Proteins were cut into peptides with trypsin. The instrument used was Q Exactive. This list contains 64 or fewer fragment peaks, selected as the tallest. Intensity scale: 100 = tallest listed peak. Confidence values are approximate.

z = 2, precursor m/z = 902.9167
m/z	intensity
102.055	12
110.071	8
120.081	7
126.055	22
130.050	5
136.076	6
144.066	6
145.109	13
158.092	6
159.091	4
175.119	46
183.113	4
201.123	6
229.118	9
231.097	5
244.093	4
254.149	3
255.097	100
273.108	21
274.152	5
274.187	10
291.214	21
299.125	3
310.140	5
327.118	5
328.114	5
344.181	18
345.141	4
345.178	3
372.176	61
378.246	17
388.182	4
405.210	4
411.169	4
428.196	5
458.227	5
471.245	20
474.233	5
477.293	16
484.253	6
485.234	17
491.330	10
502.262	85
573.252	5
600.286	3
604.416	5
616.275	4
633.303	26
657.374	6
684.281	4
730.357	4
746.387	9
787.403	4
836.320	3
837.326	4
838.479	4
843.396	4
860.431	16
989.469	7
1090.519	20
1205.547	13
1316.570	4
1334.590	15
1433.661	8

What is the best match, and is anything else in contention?
[Acetyl]-TEVVEDTENLMPTER [firm]

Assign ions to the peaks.
imm(E): 102.055
b1: 144.066
y1-NH3: 158.092
y1: 175.119
int EV-CO: 201.123
int EV: 229.118
int TE: 231.097
int EN: 244.093
b2-H2O: 255.097
b2: 273.108
a3: 344.181
int TEN: 345.141
b3: 372.176
y3-NH3: 388.182
y3: 405.210
int TENL: 458.227
b4: 471.245
y4-H2O: 484.253
y4-NH3: 485.234
y4: 502.262
b5: 600.286
y5-NH3: 616.275
y5: 633.303
y6: 746.387
y7-NH3: 843.396
y7: 860.431
y8: 989.469
y9: 1090.519
y10: 1205.547
y11-H2O: 1316.570
y11: 1334.590
y12: 1433.661

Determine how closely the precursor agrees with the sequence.
Against the calculated m/z of 902.9171, the error is -0.4 ppm.

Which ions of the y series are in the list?
y1, y3, y4, y5, y6, y7, y8, y9, y10, y11 and y12.

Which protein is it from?
Uncharacterized protein (4933402J07Rik, Q3V0R6), residues 2 to 16.